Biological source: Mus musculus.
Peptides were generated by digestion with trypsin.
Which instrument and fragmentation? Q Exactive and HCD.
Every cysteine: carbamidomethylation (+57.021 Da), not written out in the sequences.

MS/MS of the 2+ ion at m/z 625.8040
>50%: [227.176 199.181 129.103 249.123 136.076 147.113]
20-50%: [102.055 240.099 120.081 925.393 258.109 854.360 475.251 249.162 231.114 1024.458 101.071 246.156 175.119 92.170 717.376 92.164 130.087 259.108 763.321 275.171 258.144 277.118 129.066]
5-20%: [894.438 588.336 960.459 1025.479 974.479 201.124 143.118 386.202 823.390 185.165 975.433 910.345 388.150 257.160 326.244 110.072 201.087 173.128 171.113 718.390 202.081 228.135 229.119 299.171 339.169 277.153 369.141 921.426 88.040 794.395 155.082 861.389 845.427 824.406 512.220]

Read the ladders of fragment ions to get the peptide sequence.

Precursor record: m/z 625.8040 | charge 2+ | neutral mass 1249.593 Da.

y ladder (C-terminus first), start = water + proton (19.018):
y1 147.113: +128.095 = K
y2 275.171: +128.058 = Q
y4 475.251: +200.080 = tentatively A + E, order unknown
y5 588.336: +113.085 = L/I
y6 717.376: +129.040 = E
y7 845.427: +128.051 = Q
y8 974.479: +129.052 = E
What remains between the final y ion and the whole peptide (MH+)? 276.12 = tentatively E + F, order unknown

These steps get as far as [276.12 Da]EQEL[200.080 Da]QK, leaving the gaps open. Mass does not tell L from I, so L stands for either.

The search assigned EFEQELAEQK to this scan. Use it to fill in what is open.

Gap 276.12 -> EF (276.111)
Gap 200.080 -> AE (200.080)
The whole peptide comes to 1249.583 Da, against 1249.593 measured.

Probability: 0.99
Assignments:
m/z 101.071: immonium Q
m/z 102.055: a1
m/z 120.081: immonium F
m/z 129.103: y1-H2O
m/z 130.087: y1-NH3
m/z 147.113: y1
m/z 249.123: a2
m/z 257.160: y2-H2O
m/z 258.144: y2-NH3
m/z 259.108: b2-H2O
m/z 275.171: y2
m/z 277.118: b2
m/z 386.202: y3-H2O
m/z 388.150: b3-H2O
m/z 475.251: y4
m/z 588.336: y5
m/z 717.376: y6
m/z 845.427: y7
m/z 974.479: y8